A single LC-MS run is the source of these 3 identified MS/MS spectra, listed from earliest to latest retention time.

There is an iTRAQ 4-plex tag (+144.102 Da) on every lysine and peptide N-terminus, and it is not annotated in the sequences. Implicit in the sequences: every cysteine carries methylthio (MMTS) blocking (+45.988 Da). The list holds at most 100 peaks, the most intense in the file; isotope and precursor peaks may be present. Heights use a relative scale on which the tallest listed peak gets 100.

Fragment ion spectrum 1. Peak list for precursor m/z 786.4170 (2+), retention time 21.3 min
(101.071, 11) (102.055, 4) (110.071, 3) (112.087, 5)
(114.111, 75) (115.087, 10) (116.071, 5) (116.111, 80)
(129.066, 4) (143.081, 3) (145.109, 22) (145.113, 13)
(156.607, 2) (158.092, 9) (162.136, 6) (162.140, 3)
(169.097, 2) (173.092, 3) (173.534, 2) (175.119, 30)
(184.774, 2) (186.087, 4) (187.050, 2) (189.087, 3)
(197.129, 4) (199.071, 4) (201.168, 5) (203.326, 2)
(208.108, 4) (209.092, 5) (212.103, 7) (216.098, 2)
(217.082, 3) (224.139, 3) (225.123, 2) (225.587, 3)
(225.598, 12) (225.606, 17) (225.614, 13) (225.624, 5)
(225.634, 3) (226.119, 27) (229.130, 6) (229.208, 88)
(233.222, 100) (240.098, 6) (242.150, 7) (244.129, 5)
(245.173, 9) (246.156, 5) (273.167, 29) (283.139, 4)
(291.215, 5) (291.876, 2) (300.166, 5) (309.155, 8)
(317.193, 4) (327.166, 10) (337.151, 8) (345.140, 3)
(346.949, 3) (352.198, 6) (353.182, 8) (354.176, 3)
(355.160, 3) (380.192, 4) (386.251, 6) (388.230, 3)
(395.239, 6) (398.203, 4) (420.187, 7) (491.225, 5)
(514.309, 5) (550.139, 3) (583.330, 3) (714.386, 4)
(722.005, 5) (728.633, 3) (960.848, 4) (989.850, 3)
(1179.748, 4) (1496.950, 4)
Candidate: QLQSEQPQTAAAR
Confidence: 99%
Calculated mass: 1570.8185 Da
Intensity explained: 38%
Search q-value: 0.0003
Taxon: Mus musculus
Peaks accounted for: 175.119 y1, 246.156 y2, 317.193 y3, 388.230 y4, 714.386 y7, 273.167 b1, 386.251 b2, 514.309 b3, 158.092 y1-NH3, 229.130 y2-NH3, 300.166 y3-NH3, 583.330 b4-H2O, 245.173 a1, 101.071 immonium Q, 102.055 immonium E, 112.087 immonium R-NH3, 145.109 cleaved tag, 114.111 reporter, 116.111 reporter

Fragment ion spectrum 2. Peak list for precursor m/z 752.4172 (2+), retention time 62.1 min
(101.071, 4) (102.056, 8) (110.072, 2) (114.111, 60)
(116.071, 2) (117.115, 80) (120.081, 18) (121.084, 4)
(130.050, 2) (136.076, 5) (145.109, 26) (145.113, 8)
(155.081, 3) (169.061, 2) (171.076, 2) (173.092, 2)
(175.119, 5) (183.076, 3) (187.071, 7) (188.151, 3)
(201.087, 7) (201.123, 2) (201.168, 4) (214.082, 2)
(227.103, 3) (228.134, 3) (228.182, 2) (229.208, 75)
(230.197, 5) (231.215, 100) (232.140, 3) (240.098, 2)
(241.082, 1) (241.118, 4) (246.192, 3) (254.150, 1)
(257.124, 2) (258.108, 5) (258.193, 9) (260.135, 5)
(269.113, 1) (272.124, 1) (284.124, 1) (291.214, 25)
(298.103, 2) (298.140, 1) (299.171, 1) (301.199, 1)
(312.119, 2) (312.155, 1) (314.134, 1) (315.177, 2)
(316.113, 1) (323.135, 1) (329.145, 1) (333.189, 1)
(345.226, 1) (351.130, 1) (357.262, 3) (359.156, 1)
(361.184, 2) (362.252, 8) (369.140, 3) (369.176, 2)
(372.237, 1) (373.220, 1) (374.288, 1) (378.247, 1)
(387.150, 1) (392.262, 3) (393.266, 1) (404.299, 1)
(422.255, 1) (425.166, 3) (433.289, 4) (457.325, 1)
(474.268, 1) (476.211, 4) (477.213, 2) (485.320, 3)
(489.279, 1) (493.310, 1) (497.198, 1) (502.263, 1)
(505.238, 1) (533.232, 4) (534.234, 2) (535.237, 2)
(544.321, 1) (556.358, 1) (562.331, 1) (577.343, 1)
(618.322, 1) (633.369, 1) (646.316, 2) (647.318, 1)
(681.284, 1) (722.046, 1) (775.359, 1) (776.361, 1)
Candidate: IVQAEGEAEAAK
Confidence: 90%
Calculated mass: 1502.8184 Da
Intensity explained: 40%
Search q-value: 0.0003
Taxon: Mus musculus
Peaks accounted for: 291.214 y1, 362.252 y2, 433.289 y3, 562.331 y4, 633.369 y5, 258.193 b1, 357.262 b2, 485.320 b3, 556.358 b4, 345.226 y2-NH3, 544.321 y4-H2O, 230.197 a1, 457.325 a3, 101.071 immonium Q, 102.056 immonium E, 145.109 cleaved tag, 114.111 reporter, 117.115 reporter

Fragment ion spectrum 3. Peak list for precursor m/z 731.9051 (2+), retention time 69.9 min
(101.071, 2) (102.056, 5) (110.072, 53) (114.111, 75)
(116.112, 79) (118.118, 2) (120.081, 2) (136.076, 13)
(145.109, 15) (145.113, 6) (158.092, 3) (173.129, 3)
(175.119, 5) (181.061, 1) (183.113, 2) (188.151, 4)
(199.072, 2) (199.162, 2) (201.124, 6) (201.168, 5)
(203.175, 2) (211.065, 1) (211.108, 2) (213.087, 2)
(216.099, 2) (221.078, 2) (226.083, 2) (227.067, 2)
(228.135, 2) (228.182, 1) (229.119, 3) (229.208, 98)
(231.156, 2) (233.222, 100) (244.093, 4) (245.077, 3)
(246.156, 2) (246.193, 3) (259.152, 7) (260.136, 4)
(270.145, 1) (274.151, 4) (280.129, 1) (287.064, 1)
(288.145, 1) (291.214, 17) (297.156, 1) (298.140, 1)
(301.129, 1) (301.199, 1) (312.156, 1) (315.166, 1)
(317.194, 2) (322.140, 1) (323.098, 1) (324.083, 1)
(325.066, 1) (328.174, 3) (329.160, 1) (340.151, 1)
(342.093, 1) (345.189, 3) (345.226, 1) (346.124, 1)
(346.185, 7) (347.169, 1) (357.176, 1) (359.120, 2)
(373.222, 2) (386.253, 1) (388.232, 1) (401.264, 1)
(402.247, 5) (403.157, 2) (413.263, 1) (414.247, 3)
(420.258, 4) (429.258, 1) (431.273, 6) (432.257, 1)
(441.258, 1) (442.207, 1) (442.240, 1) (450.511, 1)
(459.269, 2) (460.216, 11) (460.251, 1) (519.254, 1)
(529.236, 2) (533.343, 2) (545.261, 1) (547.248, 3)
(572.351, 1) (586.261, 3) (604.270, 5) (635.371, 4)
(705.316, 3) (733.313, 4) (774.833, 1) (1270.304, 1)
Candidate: NSLLNEDLEK
Confidence: 90%
Calculated mass: 1461.7919 Da
Intensity explained: 35%
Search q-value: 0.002
Taxon: Mus musculus
Peaks accounted for: 291.214 y1, 420.258 y2, 533.343 y3, 259.152 b1, 346.185 b2, 459.269 b3, 572.351 b4, 402.247 y2-H2O, 328.174 b2-H2O, 329.160 b2-NH3, 441.258 b3-H2O, 442.240 b3-NH3, 231.156 a1, 431.273 a3, 102.056 immonium E, 145.109 cleaved tag, 114.111 reporter, 116.112 reporter

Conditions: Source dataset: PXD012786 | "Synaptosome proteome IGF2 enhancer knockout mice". The sample under study is from Mus musculus. An enhancer in the IGF2 locus found hypomethylated in neurons of people with major psychosis was deleted in mice to test its role in dopamine function. Striatal synaptosomes from wild-type and Igf2 enhancer knockout mice (two pools of three mice per genotype) were compared by iTRAQ 4-plex quantitative proteomics. Striatal synaptosomes isolated by sucrose gradient, run briefly into SDS-PAGE, in-gel trypsin digestion, iTRAQ 4-plex labelling, high-pH reverse-phase fractionation (8 fractions), nano-LC-MS/MS on Q Exactive HF-X, data-dependent acquisition. Recorded for this sample: strain: 129S1 background; material: striatal synaptosomes; itraq channels: wild type and Igf2 enhancer knockout striatum pools. Cleaved with trypsin.